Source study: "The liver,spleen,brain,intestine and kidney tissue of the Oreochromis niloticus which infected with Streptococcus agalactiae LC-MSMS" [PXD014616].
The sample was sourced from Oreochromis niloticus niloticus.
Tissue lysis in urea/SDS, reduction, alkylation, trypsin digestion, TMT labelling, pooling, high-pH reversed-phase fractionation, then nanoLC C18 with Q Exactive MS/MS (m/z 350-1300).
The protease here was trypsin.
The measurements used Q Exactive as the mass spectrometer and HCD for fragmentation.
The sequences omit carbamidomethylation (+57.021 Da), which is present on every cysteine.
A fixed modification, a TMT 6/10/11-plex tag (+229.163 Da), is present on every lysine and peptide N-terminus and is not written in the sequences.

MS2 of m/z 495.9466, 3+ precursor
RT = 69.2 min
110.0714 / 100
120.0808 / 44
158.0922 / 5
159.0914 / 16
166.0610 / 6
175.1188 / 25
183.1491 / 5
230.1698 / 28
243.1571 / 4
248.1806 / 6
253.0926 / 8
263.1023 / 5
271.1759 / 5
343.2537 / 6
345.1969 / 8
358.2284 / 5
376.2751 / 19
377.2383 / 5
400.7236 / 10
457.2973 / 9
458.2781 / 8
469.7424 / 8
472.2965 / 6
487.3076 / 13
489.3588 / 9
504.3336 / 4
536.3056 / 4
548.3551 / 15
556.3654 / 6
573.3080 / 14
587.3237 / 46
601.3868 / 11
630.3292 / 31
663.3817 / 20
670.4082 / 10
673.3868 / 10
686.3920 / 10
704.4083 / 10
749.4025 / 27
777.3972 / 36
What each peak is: {"y1": 175.1188, "y4": 548.3551, "y5": 663.3817, "y6^2": 400.7236, "b1": 343.2537, "b2": 472.2965, "b3": 587.3237, "b4": 686.3920, "b6^2": 469.7424, "y1-NH3": 158.0922, "y2-NH3": 271.1759, "int HD": 253.0926, "int DF": 263.1023, "immonium H": 110.0714, "immonium F": 120.0808, "tag ion": 230.1698}
Best match: LEDVHDFLLR - very strong, 99%
Elemental formula: C65[13C]4H109N16[15N]O19
Precursor mass error: -0.7 ppm
Cleavages seen: 7 of 9
Measured neutral mass: 1484.818 Da